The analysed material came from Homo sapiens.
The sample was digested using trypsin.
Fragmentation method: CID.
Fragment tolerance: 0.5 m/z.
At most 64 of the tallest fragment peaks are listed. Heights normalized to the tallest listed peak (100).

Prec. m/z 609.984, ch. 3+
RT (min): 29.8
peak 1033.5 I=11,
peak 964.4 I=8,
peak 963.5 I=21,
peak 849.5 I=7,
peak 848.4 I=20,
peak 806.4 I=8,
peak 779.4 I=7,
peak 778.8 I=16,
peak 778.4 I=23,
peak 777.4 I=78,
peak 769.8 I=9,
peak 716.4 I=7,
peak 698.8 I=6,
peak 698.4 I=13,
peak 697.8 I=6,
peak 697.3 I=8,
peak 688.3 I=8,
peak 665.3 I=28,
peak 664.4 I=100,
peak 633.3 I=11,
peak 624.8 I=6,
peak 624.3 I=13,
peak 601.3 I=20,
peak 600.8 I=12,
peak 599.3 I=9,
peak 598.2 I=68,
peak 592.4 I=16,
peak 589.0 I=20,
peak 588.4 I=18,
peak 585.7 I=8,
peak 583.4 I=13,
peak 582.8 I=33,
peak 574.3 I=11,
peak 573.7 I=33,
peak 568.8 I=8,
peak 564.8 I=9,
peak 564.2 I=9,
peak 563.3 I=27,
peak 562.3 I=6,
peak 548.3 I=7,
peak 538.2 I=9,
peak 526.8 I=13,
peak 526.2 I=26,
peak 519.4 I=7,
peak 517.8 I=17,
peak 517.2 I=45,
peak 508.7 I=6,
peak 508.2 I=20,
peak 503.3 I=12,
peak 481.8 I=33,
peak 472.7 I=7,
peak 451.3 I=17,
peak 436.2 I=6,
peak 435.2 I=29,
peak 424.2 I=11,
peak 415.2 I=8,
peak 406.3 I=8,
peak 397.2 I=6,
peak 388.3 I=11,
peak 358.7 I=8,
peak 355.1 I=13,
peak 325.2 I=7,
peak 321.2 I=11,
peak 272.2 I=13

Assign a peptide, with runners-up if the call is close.
ESSEK(+304.21)DALTQYPR
Assignment confidence: almost certain, 99%

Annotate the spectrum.
m/z 272.2: y2
m/z 415.2: b4-H2O
m/z 435.2: y3
m/z 436.2: y3 isotope
m/z 481.8: b6-H2O++ or y8++
m/z 517.2: b7-H2O++
m/z 526.2: b7++
m/z 563.3: y4
m/z 564.2: y4 isotope
m/z 573.7: b8-H2O++
m/z 582.8: b8++
m/z 624.3: b9-H2O++
m/z 633.3: b9++
m/z 664.4: y5
m/z 665.3: y5 isotope
m/z 697.3: b10++
m/z 698.4: y9++
m/z 777.4: y6
m/z 778.4: y6 isotope
m/z 778.8: b11++
m/z 806.4: y11++
m/z 848.4: y7
m/z 849.5: y7 isotope
m/z 963.5: y8
m/z 964.4: y8 isotope
m/z 1033.5: b7-H2O

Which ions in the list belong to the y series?
y2, y3, y4, y5, y6, y7, y8, y9 and y11.

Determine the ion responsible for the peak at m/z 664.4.
That's y5 at m/z 664.4, in other words the last 5 residues (TQYPR), charge 1+.

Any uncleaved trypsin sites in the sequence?
1, located after K5.